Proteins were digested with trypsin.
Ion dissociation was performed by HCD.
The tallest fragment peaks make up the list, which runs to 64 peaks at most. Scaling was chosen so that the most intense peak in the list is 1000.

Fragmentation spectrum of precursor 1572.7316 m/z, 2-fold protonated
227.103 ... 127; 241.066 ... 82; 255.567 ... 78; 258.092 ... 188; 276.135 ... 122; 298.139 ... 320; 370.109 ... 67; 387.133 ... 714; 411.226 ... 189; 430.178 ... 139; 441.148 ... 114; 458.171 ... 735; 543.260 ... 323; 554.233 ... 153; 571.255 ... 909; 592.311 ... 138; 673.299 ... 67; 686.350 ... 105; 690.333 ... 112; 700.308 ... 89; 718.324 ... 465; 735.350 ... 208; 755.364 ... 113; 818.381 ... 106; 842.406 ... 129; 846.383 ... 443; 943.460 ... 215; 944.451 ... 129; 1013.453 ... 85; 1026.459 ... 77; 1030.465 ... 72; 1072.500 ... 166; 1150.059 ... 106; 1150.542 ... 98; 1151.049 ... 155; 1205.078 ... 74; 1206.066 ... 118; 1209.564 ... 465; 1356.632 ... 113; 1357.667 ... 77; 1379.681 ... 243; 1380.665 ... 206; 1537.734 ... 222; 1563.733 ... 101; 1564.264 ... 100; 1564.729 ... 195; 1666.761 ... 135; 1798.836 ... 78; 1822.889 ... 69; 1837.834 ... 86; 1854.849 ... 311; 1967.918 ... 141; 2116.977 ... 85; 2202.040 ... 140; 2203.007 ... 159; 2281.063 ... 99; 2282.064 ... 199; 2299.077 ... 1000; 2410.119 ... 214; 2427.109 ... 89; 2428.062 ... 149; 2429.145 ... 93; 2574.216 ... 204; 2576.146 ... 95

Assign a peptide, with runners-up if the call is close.
C[+57.0215]PEALFQPSFLGMESAGIHETSYNSIMK
How sure: almost certain, 99%

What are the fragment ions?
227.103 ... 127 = internal PE; 241.066 ... 82 = n/a; 255.567 ... 78 = n/a; 258.092 ... 188 = b2; 276.135 ... 122 = internal FQ; 298.139 ... 320 = internal PEA; 370.109 ... 67 = n/a; 387.133 ... 714 = b3; 411.226 ... 189 = internal PEAL; 430.178 ... 139 = a4; 441.148 ... 114 = n/a; 458.171 ... 735 = b4; 543.260 ... 323 = a5; 554.233 ... 153 = n/a; 571.255 ... 909 = b5; 592.311 ... 138 = y5; 673.299 ... 67 = n/a; 686.350 ... 105 = internal PEALFQ; 690.333 ... 112 = a6; 700.308 ... 89 = b6-H2O; 718.324 ... 465 = b6; 735.350 ... 208 = n/a; 755.364 ... 113 = y6; 818.381 ... 106 = n/a; 842.406 ... 129 = y7; 846.383 ... 443 = b7; 943.460 ... 215 = y8; 944.451 ... 129 = n/a; 1013.453 ... 85 = b9-NH3; 1026.459 ... 77 = n/a; 1030.465 ... 72 = b9; 1072.500 ... 166 = y9; 1150.059 ... 106 = y21++; 1150.542 ... 98 = n/a; 1151.049 ... 155 = n/a; 1205.078 ... 74 = y22-H2O++; 1206.066 ... 118 = n/a; 1209.564 ... 465 = y10; 1356.632 ... 113 = n/a; 1357.667 ... 77 = n/a; 1379.681 ... 243 = y12; 1380.665 ... 206 = n/a; 1537.734 ... 222 = y14; 1563.733 ... 101 = precursor-H2O++; 1564.264 ... 100 = n/a; 1564.729 ... 195 = n/a; 1666.761 ... 135 = y15; 1798.836 ... 78 = n/a; 1822.889 ... 69 = n/a; 1837.834 ... 86 = y17-NH3; 1854.849 ... 311 = y17; 1967.918 ... 141 = y18; 2116.977 ... 85 = n/a; 2202.040 ... 140 = b20; 2203.007 ... 159 = n/a; 2281.063 ... 99 = y21-H2O; 2282.064 ... 199 = y21-NH3; 2299.077 ... 1000 = y21; 2410.119 ... 214 = y22-NH3; 2427.109 ... 89 = y22; 2428.062 ... 149 = n/a; 2429.145 ... 93 = n/a; 2574.216 ... 204 = y23; 2576.146 ... 95 = n/a

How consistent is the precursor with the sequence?
theoretical_mz=1572.7274; error=+2.7 ppm.

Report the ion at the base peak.
m/z 2299.077 is identified as y21, representing the last 21 residues (PSFLGMESAGIHETSYNSIMK), charge 1+.